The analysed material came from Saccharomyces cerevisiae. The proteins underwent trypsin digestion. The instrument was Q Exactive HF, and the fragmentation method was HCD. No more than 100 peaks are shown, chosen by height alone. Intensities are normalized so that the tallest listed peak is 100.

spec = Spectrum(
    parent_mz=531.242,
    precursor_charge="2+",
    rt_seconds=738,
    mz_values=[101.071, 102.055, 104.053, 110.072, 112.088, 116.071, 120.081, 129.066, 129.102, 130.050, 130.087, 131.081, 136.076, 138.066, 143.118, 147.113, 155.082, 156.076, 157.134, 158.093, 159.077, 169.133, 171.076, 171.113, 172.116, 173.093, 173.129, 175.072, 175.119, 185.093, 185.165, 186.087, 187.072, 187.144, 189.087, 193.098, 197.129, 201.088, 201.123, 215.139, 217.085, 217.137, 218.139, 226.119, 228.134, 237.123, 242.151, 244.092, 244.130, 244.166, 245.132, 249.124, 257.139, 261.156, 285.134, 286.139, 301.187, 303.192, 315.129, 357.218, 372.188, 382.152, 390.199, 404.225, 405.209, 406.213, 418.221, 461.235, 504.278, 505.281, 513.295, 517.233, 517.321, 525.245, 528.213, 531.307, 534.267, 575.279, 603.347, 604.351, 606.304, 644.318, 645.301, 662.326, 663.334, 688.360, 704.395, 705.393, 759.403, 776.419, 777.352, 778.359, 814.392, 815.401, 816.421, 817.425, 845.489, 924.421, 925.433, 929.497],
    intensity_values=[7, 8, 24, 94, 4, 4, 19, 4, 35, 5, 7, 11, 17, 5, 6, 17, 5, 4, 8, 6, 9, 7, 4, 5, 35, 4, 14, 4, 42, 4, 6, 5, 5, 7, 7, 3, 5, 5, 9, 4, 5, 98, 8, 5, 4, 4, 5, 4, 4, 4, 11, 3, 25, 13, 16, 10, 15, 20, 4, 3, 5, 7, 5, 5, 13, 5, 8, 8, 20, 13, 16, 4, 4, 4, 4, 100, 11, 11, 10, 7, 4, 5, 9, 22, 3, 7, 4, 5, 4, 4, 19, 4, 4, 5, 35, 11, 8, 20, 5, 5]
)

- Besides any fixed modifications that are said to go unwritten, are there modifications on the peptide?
  The answer is no.

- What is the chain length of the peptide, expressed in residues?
  A total of 8 residues.

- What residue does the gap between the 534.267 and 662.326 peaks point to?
  Peak-to-peak difference 128.059; matches glutamine (Q), residue mass 128.059.

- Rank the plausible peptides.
  HFDQPFDR
P(correct): 99%

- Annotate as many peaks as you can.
  y1 = 175.119, y4 = 534.267, y5 = 662.326, y6 = 777.352, y7 = 924.421, b2 = 285.134, y1-NH3 = 158.093, y5-H2O = 644.318, y5-NH3 = 645.301, b3-H2O = 382.152, a2 = 257.139, Imm-Q = 101.071, Imm-H = 110.072, Imm-R-NH3 = 112.088, Imm-F = 120.081, y5 isotope = 663.334, y6 isotope = 778.359

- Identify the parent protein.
  mRNA-capping enzyme subunit alpha (CEG1, Q01159), residues 307 to 314.

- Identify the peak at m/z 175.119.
  The peak at m/z 175.119 is y1: the last residue (R), charge 1+.

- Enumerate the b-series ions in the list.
  b2.

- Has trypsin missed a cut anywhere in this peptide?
  Count: 0.